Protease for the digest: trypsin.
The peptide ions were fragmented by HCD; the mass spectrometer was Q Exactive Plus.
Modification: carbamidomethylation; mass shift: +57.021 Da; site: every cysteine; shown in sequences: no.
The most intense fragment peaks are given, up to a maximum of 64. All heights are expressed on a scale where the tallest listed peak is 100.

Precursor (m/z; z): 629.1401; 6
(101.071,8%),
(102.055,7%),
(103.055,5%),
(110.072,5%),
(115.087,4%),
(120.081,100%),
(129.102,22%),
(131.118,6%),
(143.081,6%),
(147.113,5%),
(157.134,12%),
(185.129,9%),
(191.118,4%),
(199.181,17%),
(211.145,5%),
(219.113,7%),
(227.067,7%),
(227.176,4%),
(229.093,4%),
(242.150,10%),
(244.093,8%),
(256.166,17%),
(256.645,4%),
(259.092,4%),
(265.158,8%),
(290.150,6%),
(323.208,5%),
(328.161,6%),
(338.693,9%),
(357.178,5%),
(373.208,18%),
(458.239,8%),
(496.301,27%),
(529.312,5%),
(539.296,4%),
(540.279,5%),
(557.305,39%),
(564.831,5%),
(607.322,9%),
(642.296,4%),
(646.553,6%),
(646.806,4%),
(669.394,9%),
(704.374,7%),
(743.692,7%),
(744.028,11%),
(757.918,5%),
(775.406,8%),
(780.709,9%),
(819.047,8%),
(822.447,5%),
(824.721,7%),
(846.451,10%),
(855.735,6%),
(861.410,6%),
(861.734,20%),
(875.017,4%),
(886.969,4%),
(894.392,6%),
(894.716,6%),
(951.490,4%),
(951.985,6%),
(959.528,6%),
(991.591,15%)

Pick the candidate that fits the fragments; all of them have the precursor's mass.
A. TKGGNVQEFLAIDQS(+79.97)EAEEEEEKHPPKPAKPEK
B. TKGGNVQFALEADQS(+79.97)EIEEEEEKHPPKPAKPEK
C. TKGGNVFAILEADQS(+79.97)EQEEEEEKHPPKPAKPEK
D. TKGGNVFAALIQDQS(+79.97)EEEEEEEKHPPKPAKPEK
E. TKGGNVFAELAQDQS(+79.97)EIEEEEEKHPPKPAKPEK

D

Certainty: near certain, 99%
Peak identities:
* 147.113 = y1
* 373.208 = y3
* 669.394 = y6
* 991.591 = y9
* 496.301 = y9++
* 564.831 = y10++
* 757.918 = y13++
* 822.447 = y14++
* 886.969 = y15++
* 951.490 = y16++
* 819.047 = y20+++
* 458.239 = b5
* 557.305 = b6
* 704.374 = b7
* 775.406 = b8
* 846.451 = b9
* 959.528 = b10
* 129.102 = y1-H2O
* 242.150 = y4-H2O++
* 539.296 = b6-H2O
* 540.279 = b6-NH3
* 861.410 = b16-H2O++
* 529.312 = a6
* 115.087 = int. AA-CO
* 143.081 = int. AA
* 157.134 = int. AL-CO
* 185.129 = int. AL
* 191.118 = int. FA-CO
* 199.181 = int. LI-CO
* 219.113 = int. FA
* 227.176 = int. LI
* 229.093 = int. GGN
* 244.093 = int. QD
* 256.166 = int. AAL
* 259.092 = int. EE
* 290.150 = int. FAA
* 323.208 = int. PPK
* 328.161 = int. GGNV
* 357.178 = int. IQD
* 101.071 = Q immonium
* 102.055 = E immonium
* 110.072 = H immonium
* 120.081 = F immonium
* 951.985 = y16++ 13C